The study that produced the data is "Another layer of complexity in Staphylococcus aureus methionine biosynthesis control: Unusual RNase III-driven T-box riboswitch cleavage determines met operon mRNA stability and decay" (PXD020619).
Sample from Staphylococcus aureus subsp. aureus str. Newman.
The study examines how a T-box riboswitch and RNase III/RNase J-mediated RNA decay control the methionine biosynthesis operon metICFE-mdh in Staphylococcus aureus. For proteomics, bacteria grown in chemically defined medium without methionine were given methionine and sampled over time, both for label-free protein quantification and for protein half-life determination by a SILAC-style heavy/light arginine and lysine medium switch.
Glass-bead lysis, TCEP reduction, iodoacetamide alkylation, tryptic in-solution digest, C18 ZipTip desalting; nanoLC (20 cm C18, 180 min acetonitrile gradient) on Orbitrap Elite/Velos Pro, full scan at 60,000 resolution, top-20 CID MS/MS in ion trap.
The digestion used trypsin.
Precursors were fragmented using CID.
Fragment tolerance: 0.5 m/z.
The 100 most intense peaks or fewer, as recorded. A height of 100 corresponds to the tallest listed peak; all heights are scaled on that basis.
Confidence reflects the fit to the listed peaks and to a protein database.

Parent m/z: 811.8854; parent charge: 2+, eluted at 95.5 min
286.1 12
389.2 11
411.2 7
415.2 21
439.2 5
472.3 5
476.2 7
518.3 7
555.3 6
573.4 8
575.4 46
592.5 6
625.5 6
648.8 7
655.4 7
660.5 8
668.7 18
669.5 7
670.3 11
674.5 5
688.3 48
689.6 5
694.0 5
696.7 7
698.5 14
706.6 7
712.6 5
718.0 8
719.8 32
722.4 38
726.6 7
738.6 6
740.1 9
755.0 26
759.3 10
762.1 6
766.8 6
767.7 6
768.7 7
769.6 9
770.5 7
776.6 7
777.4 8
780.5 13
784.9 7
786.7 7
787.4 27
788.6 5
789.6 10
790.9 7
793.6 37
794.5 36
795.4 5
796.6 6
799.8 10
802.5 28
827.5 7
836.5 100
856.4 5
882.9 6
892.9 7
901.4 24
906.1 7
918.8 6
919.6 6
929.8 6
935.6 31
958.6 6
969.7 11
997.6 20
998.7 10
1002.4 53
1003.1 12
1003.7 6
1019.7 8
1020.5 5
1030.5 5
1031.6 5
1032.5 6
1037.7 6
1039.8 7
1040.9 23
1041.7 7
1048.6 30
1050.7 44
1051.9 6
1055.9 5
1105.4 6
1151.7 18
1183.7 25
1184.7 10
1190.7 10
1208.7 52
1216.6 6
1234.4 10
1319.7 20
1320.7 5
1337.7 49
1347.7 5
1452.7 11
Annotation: b2 286.1, y3 389.2, b3 415.2, b4 472.3, y4 518.3, b5-H2O 555.3, b5 573.4, y5 575.4, y12-H2O^2+ 660.5, y12^2+ 669.5, b6-H2O 670.3, b6 688.3, y13-H2O^2+ 718.0, y6 722.4, b7 787.4, b7 13C 788.6, y7 836.5, b8 901.4, y8 935.6, b9-H2O 1030.5, y9-H2O 1032.5, b9 1048.6, y9 1050.7, y10 1151.7, y11-H2O 1190.7, y11 1208.7, b11-H2O 1216.6, y12-H2O 1319.7, y12 1337.7, b12 1347.7, y13 1452.7
Top hit: [Carbamidomethyl]-IDEGTDVNFGELTR 80%
Neutral mass: 1621.756 Da